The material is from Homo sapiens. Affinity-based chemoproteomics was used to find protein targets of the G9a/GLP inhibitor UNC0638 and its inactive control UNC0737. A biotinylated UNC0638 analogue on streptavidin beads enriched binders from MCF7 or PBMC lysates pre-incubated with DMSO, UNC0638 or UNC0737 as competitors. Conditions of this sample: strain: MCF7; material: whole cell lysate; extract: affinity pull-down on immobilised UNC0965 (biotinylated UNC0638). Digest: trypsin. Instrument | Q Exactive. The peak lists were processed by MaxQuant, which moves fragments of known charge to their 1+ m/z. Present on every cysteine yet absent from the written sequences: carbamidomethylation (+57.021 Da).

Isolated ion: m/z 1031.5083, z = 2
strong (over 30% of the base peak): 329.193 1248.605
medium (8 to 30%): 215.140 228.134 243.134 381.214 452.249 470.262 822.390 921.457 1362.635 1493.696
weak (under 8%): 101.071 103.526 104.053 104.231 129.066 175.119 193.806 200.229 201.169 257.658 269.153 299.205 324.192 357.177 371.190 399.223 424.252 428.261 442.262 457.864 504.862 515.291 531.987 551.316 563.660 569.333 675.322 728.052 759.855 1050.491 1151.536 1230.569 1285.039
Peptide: ELVGAVMNPTEVFCSVPGR
Reliability: 99%
Chemical formula: C89H144N24O28S2 | Monoisotopic mass: 2061.0023 Da | Matched intensity: 86% | Bonds covered: 15 of 18 | From protein: Transcription factor AP-2 gamma (TFAP2C, Q92754) | Precursor neutral mass: 2061.002 Da | Residues whose order the peaks leave open: E1-L2, V3-G4, P17-G18
Assigned peaks: 101.071: GA-CO internal, 104.053: imm. M, 129.066: GA internal, 175.119: y1, 215.140: a2, 228.134: VGA internal, 243.134: b2, 324.192: b3-H2O, 329.193: y3, 381.214: b4-H2O, 399.223: b4, 428.261: y4, 452.249: b5-H2O, 470.262: b5, 515.291: y5, 551.316: b6-H2O, 569.333: b6, 675.322: y6, 822.390: y7, 921.457: y8, 1050.491: y9, 1151.536: y10, 1248.605: y11, 1362.635: y12, 1493.696: y13